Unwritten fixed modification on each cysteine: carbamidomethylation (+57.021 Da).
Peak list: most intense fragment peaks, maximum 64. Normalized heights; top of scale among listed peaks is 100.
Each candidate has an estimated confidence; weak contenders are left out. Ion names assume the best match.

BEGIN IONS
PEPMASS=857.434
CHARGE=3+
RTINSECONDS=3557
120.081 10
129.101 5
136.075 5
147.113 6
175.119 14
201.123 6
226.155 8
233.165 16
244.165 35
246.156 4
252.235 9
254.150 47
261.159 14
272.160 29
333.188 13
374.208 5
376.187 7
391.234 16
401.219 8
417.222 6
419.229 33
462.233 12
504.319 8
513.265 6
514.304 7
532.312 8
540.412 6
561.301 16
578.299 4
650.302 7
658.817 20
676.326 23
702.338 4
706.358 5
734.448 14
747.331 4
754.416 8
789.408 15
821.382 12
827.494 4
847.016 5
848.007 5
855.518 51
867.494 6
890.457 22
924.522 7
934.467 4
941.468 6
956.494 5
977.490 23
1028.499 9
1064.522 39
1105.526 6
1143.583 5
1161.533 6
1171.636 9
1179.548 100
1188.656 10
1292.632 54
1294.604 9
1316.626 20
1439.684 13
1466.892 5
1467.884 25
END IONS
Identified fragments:
- a2, 129.101
- y1, 147.113
- b5, 513.265
- y5, 578.299
- y12-NH3 2+, 650.302
- y12 2+, 658.817
- y13 2+, 702.338
- y6, 706.358
- b8, 754.416
- y7, 821.382
- b9, 867.494
- b10, 924.522
- y8, 934.467
- y10, 1105.526
- y12, 1316.626
Peptide call: VGDQLVAAIGVSGSPNGNLDQTCGLK
Reliability: highly likely
Modified residues: only the fixed ones
Monoisotopic mass: 2569.2806 Da
Share of listed intensity explained: 13%
Cleavages seen: 12 of 25
Measured neutral mass: 2569.280 Da

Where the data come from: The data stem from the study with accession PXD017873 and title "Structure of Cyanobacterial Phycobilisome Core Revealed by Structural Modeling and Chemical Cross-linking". The origin of the sample is Synechocystis sp. PCC 6803 substr. GT-S. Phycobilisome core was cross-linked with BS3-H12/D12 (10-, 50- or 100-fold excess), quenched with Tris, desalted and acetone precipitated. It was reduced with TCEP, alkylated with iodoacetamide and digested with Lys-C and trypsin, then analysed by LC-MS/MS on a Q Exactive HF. The peptides come from proteins digested with trypsin. Instrument of acquisition: Q Exactive HF.